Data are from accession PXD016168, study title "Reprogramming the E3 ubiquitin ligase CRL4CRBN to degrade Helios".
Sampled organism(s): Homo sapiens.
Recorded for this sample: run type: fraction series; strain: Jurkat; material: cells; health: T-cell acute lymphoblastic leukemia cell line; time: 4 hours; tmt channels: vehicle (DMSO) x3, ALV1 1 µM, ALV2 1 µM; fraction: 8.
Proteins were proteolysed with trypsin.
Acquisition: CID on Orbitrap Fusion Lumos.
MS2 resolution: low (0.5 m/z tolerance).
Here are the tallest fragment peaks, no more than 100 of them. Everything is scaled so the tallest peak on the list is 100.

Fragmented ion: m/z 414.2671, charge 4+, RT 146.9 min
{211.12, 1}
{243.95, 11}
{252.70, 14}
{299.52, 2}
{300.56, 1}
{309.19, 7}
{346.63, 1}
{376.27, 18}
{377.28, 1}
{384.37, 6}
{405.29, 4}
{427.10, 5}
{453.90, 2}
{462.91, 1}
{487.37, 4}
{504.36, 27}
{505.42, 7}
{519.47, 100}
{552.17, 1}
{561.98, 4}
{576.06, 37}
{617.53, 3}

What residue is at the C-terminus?
Lysine, i.e. K.

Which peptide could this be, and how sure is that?
(tmt)-FHLISPLIQK(tmt) (high)

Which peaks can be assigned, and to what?
y2 2+ (252.70), y3 2+ (309.19), y1 (376.27), y2-NH3 (487.37), y2 (504.36), y2 13C (505.42), b7 2+ (519.47), y8-H2O 2+ (561.98), b8 2+ (576.06), y3 (617.53)

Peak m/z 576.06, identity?
The peak at m/z 576.06 is b8 2+: the first 8 residues (FHLISPLI), charge 2+.

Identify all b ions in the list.
b7 and b8.

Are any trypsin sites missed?
No missed cleavages.

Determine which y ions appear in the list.
y1, y2 and y3.